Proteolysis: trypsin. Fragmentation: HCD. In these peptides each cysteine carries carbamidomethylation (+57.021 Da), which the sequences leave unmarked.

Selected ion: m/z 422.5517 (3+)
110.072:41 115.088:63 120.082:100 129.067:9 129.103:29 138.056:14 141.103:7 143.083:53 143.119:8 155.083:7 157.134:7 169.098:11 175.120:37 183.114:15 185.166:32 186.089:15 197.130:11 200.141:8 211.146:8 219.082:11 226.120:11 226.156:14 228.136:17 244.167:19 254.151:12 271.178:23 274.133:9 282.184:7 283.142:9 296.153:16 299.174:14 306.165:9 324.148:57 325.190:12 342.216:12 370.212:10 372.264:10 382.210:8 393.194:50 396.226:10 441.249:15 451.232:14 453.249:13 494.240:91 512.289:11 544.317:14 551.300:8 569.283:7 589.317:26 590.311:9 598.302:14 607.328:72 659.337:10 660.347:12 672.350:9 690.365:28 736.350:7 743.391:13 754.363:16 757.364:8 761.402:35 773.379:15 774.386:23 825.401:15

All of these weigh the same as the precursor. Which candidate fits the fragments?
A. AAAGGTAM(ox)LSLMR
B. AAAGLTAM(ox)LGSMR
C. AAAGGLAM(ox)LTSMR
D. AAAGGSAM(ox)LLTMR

AAAGGLAM(ox)LTSMR, labeled C.

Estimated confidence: 0.99
Matched peaks: {"175.120": "y1", "306.165": "y2", "393.194": "y3", "494.240": "y4", "607.328": "y5", "754.363": "y6", "825.401": "y7", "143.083": "b2", "441.249": "b6", "512.289": "b7", "589.317": "y5-H2O", "690.365": "y6-CH4SO", "736.350": "y6-H2O", "761.402": "y7-CH4SO", "115.088": "a2", "186.089": "int(AGG)", "228.136": "int(GGL)", "299.174": "int(AGGL)"}